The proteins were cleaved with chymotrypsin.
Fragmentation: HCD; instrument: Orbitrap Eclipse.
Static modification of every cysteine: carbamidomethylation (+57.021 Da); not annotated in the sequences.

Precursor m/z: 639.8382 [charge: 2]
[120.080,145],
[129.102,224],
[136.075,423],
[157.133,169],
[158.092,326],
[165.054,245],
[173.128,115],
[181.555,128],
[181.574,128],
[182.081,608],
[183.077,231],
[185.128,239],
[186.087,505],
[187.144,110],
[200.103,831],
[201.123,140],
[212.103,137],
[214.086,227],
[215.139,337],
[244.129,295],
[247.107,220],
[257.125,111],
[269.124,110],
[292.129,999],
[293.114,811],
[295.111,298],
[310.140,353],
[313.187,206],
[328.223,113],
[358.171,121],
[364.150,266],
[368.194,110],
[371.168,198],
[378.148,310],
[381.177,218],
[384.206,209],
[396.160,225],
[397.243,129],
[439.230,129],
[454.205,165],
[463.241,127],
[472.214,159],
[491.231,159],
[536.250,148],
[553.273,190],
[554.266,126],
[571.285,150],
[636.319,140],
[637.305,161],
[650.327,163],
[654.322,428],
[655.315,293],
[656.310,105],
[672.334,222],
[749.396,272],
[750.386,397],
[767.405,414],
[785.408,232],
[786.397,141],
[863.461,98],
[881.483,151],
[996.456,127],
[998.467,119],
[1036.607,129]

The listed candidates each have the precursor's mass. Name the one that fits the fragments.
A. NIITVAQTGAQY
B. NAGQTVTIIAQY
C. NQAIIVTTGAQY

The answer is B.

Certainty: 99%
Peaks accounted for: 136.075 is imm Y, 157.133 is internal IA-CO, 158.092 is a2, 173.128 is internal TV-CO, 182.081 is y1, 185.128 is internal IA, 186.087 is b2, 187.144 is internal TI-CO, 200.103 is internal AQ, 201.123 is internal TV, 215.139 is internal TI, 257.125 is internal AGQ, 292.129 is y2-H2O, 293.114 is y2-NH3, 310.140 is y2, 313.187 is internal IAQ, 328.223 is internal TII, 358.171 is internal AGQT, 364.150 is y3-NH3, 371.168 is b4, 381.177 is y3, 454.205 is b5-H2O, 472.214 is b5, 553.273 is b6-H2O, 571.285 is b6, 654.322 is b7-H2O, 672.334 is b7, 767.405 is b8-H2O, 785.408 is b8, 881.483 is b9-NH3